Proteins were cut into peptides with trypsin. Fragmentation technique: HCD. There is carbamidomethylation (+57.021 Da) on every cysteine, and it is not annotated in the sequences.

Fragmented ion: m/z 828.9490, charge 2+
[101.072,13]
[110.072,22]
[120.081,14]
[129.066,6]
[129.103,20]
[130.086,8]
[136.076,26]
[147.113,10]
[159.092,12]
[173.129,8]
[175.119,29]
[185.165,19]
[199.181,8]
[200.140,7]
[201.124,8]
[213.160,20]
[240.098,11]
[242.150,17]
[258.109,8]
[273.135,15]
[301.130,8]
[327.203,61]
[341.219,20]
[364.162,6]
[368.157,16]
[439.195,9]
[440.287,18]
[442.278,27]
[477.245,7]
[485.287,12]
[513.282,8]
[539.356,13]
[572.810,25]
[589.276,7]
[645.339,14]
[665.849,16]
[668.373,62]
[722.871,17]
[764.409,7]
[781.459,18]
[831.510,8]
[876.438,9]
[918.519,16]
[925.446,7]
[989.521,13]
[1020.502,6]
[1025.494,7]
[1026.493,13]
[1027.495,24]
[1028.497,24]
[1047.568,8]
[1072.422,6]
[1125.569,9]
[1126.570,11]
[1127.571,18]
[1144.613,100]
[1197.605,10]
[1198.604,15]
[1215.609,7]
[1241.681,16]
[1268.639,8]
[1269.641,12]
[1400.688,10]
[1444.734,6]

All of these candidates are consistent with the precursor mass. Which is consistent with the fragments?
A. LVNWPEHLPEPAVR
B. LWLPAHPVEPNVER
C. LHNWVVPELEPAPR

Candidate A. Matched b and y ions: 17 for A, 1 for B and 1 for C.

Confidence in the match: secure, 99%
Assigned peaks:
ion	m/z
immonium H	110.072
immonium W	159.092
y(1)	175.119
a(2)	185.165
b(2)	213.160
internal NW-28	273.135
internal NW	301.130
b(3)	327.203
internal PEH	364.162
y(4)	442.278
internal PEHL	477.245
a(4)	485.287
b(4)	513.282
y(10)^2	572.810
y(11)^2	665.849
y(6)	668.373
y(12)^2	722.871
y(7)	781.459
b(7)	876.438
y(8)	918.519
b(8)	989.521
y(9)	1047.568
y(10)	1144.613
b(10)-18	1197.605
b(10)	1215.609
y(12)	1444.734